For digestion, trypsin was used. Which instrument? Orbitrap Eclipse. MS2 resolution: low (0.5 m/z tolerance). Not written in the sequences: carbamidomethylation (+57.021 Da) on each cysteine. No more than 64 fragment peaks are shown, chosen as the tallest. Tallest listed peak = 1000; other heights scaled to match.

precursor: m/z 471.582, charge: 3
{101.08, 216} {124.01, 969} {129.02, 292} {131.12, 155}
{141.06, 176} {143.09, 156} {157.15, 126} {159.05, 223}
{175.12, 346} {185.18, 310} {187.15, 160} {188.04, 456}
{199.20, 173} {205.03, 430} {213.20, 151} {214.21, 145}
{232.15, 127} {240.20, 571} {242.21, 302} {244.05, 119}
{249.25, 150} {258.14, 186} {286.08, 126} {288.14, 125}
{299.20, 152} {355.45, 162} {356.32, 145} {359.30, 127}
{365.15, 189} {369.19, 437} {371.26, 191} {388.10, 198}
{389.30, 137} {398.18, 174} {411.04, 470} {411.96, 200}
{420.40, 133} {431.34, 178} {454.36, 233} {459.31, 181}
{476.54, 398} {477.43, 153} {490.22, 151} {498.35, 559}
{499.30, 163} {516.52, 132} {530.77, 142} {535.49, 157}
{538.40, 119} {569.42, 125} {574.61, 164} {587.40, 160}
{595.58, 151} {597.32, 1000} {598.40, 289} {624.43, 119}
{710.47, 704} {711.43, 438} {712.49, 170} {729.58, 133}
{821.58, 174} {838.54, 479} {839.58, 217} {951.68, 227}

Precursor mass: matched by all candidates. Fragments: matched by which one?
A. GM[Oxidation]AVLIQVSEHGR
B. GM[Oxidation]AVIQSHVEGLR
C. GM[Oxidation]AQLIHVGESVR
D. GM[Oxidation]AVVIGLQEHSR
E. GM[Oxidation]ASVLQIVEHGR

Best fit: E
For the b and y ions, the match counts are 9 for A, 7 for B, 4 for C, 5 for D and 15 for E.

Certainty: 0.99
Peak labels: 597.32 is y5; 710.47 is y6; 498.35 is y4; 838.54 is y7; 369.19 is y3; 205.03 is b2; 476.54 is y8++; 175.12 is y1; 185.18 is y3++; 598.40 is y5 isotope; 951.68 is y8; 839.58 is y7 isotope; 258.14 is b3-H2O; 499.30 is y4 isotope; 299.20 is y5++; 232.15 is y2; 157.15 is y1-H2O; 569.42 is y10++; 288.14 is b6++